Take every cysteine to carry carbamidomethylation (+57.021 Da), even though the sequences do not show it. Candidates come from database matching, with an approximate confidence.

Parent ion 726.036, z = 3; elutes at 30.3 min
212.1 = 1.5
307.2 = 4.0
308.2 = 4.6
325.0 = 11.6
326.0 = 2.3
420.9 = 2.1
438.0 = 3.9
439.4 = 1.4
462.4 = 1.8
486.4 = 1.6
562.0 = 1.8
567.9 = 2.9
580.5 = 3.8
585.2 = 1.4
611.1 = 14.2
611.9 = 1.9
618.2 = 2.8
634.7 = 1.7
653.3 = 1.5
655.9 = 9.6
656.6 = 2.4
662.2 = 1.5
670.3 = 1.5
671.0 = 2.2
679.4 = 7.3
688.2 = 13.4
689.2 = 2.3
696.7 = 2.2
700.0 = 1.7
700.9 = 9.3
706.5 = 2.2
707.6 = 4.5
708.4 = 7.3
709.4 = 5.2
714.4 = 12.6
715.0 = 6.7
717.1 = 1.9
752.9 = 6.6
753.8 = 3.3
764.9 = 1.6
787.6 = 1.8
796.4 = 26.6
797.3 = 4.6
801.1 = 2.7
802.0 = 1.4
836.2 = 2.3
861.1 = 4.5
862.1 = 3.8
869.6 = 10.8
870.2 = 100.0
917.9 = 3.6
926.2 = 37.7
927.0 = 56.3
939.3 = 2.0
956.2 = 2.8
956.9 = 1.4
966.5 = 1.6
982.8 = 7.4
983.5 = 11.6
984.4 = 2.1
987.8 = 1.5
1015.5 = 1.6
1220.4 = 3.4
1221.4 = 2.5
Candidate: NPIIFSFHPSAEKCSAATAK
Match confidence: very strong, 99%
Modified residues: only the fixed ones | Formula: C97H150N26O29S | Explained intensity: 55% | Bonds covered: 9 of 19 | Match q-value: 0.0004 | Protein match: Aldehyde-alcohol dehydrogenase (C8U37_1337, A0A2T5I843) | Precursor neutral mass: 2175.086 Da
Peak labels: 307.2 -> b3-H2O | 325.0 -> b3 | 438.0 -> b4 | 611.1 -> y12(2+) | 655.9 -> y18(3+) | 679.4 -> y13(2+) | 688.2 -> y19(3+) | 752.9 -> y14(2+) | 796.4 -> y15(2+) | 836.2 -> y8 | 870.2 -> y16(2+) | 926.2 -> y17(2+) | 939.3 -> b8-NH3 | 956.2 -> b8 | 982.8 -> y18(2+) | 1220.4 -> y12 | 1221.4 -> y12+i

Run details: This sample is of Trichococcus patagoniensis origin. Recorded for this sample: strain: DSM 18806T; material: cells; treatment: growth at 30 °C; extract: French press lysate, in-gel tryptic digest; fraction: gel slice a. Peptides were generated by digestion with trypsin. Instrument: LTQ Orbitrap (fragmentation by CID). The fragment scans are low resolution (about ±0.5 m/z).